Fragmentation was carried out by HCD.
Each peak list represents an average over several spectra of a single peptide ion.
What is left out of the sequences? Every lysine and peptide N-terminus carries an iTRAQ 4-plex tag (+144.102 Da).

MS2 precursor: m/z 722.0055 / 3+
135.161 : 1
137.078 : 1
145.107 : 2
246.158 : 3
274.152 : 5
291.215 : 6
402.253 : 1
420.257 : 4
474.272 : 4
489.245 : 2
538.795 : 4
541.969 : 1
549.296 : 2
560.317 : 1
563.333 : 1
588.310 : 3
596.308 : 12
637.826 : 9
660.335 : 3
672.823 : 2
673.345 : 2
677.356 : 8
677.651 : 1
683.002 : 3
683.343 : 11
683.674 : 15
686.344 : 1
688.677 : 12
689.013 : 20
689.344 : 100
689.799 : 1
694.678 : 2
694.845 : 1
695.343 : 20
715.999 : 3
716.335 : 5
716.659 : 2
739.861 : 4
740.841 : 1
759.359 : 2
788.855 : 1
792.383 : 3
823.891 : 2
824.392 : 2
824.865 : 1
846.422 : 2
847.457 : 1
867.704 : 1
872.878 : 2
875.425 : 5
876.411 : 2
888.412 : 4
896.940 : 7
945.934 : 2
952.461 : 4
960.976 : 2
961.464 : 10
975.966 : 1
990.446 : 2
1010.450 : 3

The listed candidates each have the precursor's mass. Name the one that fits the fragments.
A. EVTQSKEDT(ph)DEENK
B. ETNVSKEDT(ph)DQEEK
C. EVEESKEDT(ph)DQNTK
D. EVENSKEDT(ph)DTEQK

Select B (ETNVSKEDT(ph)DQEEK). Match counts for b and y ions: 5 for A, 14 for B, 3 for C and 3 for D.

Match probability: 99%
Assigned peaks: y1 (291.215) | y2 (420.257) | y3 (549.296) | y4 (677.356) | y5 (792.383) | y10++ (788.855) | y13++ (945.934) | b1 (274.152) | b3 (489.245) | b4 (588.310) | b6++ (474.272) | b7++ (538.795) | b8++ (596.308) | b12++ (872.878) | y2-H2O (402.253) | y4-NH3 (660.335) | y6-H3PO4 (875.425) | y7-H3PO4 (990.446) | y10-H3PO4++ (739.861) | y12-H3PO4++ (846.422) | y13-H3PO4++ (896.940) | b9-H3PO4++ (637.826) | b10-H3PO4++ (695.343) | b12-H3PO4++ (823.891) | b13-H3PO4++ (888.412) | a1 (246.158) | a4 (560.317) | p-H3PO4+++ (689.344) | p-H2O+++ (715.999) | p-NH3+++ (716.335) | whole tag (145.107) | p-NH3+++ isotope (716.659) | b12-H3PO4++ isotope (824.392)